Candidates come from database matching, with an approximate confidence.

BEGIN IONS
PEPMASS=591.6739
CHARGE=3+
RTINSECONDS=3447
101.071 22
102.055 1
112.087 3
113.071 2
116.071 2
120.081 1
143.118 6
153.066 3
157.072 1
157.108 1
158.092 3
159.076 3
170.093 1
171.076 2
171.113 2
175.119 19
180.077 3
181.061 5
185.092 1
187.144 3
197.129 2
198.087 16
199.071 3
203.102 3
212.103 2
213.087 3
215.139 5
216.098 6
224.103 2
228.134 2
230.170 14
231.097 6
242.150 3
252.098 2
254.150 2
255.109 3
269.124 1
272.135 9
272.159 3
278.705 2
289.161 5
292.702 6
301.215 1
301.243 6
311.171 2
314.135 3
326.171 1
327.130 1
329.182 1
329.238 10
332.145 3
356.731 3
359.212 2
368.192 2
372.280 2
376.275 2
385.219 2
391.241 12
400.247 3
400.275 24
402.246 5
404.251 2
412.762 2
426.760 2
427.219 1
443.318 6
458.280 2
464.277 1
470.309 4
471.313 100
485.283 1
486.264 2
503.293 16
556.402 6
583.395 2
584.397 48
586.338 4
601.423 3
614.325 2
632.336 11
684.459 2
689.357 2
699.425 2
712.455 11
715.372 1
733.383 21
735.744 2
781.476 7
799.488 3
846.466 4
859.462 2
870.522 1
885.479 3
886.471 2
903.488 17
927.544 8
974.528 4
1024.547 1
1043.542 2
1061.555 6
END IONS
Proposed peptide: (tmt)-VAAIQSAGLTETLNR (prob. 0.99)
Chemical formula: C73[13C]4H134N21[15N]O25
Theoretical neutral mass: 1771.9995 Da
Precursor error: +0.2 ppm
Matched intensity: 83%
Bond coverage: 14 of 14
Protein match: Transforming growth factor-beta-induced protein ig-h3 (TGFBI, Q15582)
Position in protein: 519-533
Organism: Homo sapiens
Cleavage: one end was not made by the enzyme
Ions assigned: 471.313 = b3, 584.397 = b4, 400.275 = b2, 101.071 = imm. Q, 733.383 = y6, 175.119 = y1, 903.488 = y8, 198.087 = internal QS-H2O, 503.293 = y4, 230.170 = cleaved tag, 712.455 = b5, 632.336 = y5, 329.238 = b1, 272.135 = y2-NH3, 927.544 = b8, 781.476 = b6-H2O, 216.098 = internal QS, 556.402 = a4, 1061.555 = y10, 443.318 = a3, 231.097 = internal TE, 143.118 = internal GL-CO, 301.243 = a1, 289.161 = y2, 402.246 = y3, 215.139 = internal LT, 846.466 = y7, 974.528 = y9, 159.076 = internal SA, 187.144 = internal LT-CO, 799.488 = b6, 158.092 = y1-NH3, 203.102 = internal TE-CO, 272.159 = internal GLT, 213.087 = internal TE-H2O, 314.135 = internal TET-H2O, 332.145 = internal TET, 112.087 = imm. R-NH3, 242.150 = internal IQ, 885.479 = y8-H2O, 614.325 = y5-H2O, 254.150 = internal GLT-H2O, 171.113 = internal GL, 228.134 = internal LN, 385.219 = y3-NH3, 197.129 = internal LT-H2O, 311.171 = internal IQS-H2O, 486.264 = y4-NH3, 684.459 = a5, 372.280 = a2, 1043.542 = y10-H2O, 715.372 = y6-H2O, 870.522 = b7, 157.108 = y1-H2O, 485.283 = y4-H2O, 329.182 = internal IQS, 102.055 = imm. E

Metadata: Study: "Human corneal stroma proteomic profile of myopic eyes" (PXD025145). Origin (species): Homo sapiens. Sample details: run type: fraction series; material: corneal stroma tissue (surgical lenticule); clinical group: myopia; tmt channels: low myopia (3 pools) and high myopia (3 pools); fraction: fraction 11. The protease here was trypsin. Which instrument and fragmentation? Q Exactive and HCD.